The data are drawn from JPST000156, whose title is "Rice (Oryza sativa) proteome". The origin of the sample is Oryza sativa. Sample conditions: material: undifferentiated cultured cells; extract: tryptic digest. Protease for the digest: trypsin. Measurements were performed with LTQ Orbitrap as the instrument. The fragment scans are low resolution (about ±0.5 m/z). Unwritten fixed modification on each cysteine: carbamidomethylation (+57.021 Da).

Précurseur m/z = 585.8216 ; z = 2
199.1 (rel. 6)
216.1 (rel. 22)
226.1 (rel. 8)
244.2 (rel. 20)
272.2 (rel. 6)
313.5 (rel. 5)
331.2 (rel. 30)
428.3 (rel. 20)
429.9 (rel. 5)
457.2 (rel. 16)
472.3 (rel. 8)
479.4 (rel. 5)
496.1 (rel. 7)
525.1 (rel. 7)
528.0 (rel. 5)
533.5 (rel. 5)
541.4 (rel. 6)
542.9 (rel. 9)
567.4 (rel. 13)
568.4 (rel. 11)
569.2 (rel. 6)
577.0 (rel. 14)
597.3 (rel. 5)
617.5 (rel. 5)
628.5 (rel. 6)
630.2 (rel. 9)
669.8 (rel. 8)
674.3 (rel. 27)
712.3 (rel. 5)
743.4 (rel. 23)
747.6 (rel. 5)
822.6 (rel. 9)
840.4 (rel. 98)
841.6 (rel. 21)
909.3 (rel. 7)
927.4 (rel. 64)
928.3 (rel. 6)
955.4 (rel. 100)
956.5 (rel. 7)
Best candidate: SKDPISDAIPK (near certain)
Modified residues: none
Backbone bonds with an ion: 5 of 10
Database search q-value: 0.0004
Protein match: HMG-Y-related protein A (P0479C08.106, A0A5S6R6U8)
Position in protein: 121-131
Organism: Oryza sativa
Measured neutral mass: 1169.629 Da
Annotated peaks: 199.1: b2-17, 216.1: b2, 226.1: y2-18, 244.2: y2, 272.2: y5^2+, 331.2: b3, 428.3: y4 or b4, 541.4: b5, 577.0: precursor-18^2+, 628.5: b6, 630.2: y6, 743.4: y7 or b7, 840.4: y8, 841.6: y8 M+1, 927.4: b9, 928.3: b9 M+1, 955.4: y9, 956.5: y9 M+1